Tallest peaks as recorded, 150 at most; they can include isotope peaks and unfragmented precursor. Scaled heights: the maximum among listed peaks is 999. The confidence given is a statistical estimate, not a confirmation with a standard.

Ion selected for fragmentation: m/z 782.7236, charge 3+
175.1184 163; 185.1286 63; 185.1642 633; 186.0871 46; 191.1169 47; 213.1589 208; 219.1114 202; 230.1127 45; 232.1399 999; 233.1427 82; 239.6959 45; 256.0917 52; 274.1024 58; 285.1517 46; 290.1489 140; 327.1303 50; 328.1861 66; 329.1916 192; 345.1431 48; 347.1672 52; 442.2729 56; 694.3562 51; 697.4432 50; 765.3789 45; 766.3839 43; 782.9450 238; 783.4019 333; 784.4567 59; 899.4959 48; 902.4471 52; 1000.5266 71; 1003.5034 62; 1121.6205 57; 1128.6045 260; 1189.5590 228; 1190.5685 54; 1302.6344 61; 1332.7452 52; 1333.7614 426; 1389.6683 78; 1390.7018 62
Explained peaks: 232.1399 is y2 | 185.1642 is a2 | 1189.5590 is y11 | 213.1589 is b2 | 175.1184 is y1 | 233.1427 is y2 M+1 | 1389.6683 is y13 | 328.1861 is b3 | 1003.5034 is y9 | 1302.6344 is y12 | 274.1024 is int(DSA) | 1190.5685 is y11 M+1 | 902.4471 is y8 | 256.0917 is int(DSA-H2O) | 347.1672 is y3 | 694.3562 is y6 | 230.1127 is int(SAA) | 765.3789 is y7 | 766.3839 is y7 M+1
Ranked matches:
- VIDSAAATDLSLGETHASFLDGR (confidence 0.99)
PTMs: none
Calculated monoisotopic mass: 2345.1499 Da
Error: -0.4 ppm
Intensity explained: 54%

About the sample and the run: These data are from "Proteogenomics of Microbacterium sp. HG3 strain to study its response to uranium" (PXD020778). Species of origin: Microbacterium sp. Experimental condition: strain: HG3. The sample was digested using trypsin. The experiment used Q Exactive HF as its mass spectrometer.